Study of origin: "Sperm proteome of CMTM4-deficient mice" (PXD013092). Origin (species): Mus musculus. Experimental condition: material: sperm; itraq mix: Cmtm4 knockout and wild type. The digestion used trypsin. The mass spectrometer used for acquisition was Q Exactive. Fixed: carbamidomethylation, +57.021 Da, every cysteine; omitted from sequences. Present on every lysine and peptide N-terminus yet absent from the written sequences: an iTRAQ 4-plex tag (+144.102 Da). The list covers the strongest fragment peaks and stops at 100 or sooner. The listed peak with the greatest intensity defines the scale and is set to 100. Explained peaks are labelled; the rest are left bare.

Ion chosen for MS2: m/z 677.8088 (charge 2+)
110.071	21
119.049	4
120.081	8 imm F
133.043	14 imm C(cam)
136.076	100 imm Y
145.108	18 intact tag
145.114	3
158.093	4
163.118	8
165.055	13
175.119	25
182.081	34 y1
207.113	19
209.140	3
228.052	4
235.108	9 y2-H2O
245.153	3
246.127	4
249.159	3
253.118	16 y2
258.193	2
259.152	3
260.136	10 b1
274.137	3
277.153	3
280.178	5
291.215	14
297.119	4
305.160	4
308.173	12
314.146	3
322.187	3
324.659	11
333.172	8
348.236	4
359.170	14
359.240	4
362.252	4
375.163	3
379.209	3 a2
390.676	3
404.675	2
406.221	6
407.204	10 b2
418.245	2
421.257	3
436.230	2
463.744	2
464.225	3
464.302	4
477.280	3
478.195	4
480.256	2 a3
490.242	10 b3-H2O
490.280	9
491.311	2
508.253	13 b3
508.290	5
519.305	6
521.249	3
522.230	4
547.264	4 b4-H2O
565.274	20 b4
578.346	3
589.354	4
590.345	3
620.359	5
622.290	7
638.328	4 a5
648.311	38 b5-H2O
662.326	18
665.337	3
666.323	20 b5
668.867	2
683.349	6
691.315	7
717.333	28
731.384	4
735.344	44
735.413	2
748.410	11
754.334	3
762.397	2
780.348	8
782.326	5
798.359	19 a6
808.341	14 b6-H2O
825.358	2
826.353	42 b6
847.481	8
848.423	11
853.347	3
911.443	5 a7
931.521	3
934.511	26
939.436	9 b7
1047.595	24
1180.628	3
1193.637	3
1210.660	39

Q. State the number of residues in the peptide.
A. It contains 10 residues.

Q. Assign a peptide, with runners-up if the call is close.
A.
1. DFTGTCIYAY [confident, 99%]